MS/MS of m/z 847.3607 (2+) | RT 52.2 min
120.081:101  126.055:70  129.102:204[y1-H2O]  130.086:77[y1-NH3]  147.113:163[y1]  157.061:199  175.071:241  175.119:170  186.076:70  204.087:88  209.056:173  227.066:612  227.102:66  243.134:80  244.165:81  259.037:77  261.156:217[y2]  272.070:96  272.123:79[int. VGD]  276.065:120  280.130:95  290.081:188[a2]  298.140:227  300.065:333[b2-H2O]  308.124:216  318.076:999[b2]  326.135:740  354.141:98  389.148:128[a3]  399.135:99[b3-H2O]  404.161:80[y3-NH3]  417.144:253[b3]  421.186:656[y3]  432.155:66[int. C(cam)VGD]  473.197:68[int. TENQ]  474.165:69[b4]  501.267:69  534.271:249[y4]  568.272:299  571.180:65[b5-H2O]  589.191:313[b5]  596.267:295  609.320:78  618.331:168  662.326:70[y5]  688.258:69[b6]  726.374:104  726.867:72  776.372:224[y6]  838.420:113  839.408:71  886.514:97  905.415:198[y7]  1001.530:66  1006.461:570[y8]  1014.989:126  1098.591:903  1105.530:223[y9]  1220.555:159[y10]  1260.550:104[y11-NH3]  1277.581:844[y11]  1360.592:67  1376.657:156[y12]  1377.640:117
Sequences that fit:
#1 (ac)-DC(cam)VGDVTENQIC(cam)NK, 75%

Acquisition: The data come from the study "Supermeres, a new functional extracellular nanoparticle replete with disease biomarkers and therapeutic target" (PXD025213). The sample was taken from Homo sapiens. Proteins were cut into peptides with trypsin. Note that the data were acquired on Q Exactive Plus with HCD fragmentation.